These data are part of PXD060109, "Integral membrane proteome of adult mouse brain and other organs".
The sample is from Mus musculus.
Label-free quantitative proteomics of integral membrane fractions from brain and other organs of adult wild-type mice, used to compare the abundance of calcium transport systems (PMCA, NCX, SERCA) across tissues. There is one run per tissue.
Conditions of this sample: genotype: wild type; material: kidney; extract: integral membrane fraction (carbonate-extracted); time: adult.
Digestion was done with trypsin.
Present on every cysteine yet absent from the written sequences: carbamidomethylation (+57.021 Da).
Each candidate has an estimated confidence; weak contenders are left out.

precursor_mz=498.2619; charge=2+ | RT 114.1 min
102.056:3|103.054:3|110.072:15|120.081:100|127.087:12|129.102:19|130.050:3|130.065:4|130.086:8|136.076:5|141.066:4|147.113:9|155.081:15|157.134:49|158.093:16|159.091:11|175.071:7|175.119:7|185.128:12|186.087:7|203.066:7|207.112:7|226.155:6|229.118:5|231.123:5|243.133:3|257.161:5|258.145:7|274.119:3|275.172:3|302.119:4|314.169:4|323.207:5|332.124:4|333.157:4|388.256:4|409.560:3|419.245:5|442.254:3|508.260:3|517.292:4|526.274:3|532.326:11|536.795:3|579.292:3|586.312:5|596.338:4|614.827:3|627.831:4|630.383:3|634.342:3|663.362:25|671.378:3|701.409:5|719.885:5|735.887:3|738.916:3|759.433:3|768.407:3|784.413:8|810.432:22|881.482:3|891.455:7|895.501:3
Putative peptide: NAFMLLMR [0.99]
Mods: none
Chemical formula: C44H74N12O10S2
Monoisotopic mass: 994.5092 Da
Share of listed intensity explained: 37%
Protein match: Choline transporter-like protein 4 (Slc44a4, Q91VA1)
Position in protein: 573-580
Precursor neutral mass: 994.509 Da
Residues whose order the peaks leave open: L6-M7
Peak labels: 120.081 -> immonium F; 158.093 -> a2; 175.119 -> y1; 186.087 -> b2; 333.157 -> b3; 419.245 -> y3; 532.326 -> y4; 663.362 -> y5; 810.432 -> y6; 881.482 -> y7